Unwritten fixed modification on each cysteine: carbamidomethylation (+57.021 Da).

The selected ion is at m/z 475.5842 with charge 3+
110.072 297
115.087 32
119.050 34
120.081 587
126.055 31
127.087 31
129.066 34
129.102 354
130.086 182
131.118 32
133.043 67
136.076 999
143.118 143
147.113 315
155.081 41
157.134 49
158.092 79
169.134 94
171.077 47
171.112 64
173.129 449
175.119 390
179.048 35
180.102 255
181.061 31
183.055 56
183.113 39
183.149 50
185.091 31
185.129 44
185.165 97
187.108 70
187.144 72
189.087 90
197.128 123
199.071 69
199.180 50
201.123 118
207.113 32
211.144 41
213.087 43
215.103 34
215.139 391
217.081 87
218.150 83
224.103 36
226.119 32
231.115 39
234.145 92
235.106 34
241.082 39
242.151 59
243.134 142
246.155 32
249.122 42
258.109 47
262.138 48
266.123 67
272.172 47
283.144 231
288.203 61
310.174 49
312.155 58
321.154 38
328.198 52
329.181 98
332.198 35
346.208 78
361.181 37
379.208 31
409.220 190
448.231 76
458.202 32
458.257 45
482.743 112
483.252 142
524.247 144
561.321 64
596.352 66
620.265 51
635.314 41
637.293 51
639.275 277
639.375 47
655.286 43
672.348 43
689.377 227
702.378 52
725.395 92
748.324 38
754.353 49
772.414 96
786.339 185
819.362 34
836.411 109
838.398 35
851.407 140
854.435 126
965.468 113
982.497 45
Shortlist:
1. IESLQEELHQAK 99%
Formula: C61H101N17O22
Theoretical neutral mass: 1423.7307 Da
Explained intensity: 26%
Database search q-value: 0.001
Neutral mass: 1423.731 Da
Stretches of unproven order: I1-E2, S3-L4, L8-H9
Assignments: 147.113: y1, 218.150: y2, 346.208: y3, 596.352: y5, 725.395: y6, 854.435: y7, 982.497: y8, 243.134: b2, 129.102: y1-H2O, 130.086: y1-NH3, 201.123: y2-NH3, 328.198: y3-H2O, 329.181: y3-NH3, 965.468: y8-NH3, 482.743: y8-H2O 2+, 312.155: b3-H2O, 215.139: a2, 379.208: int LHQ, 110.072: H immonium

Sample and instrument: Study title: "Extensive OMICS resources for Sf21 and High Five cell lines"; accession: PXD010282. Species in the dataset: Spodoptera frugiperda and Trichoplusia ni. Experimental condition: strain: Sf21; material: cells; extract: tryptic peptides, high pH reversed-phase prefractionated; method: MaxQuant Andromeda peak list, HCD FTMS. Protease: trypsin. Fragment peaks have been charge-reduced to 1+ wherever their charge could be determined.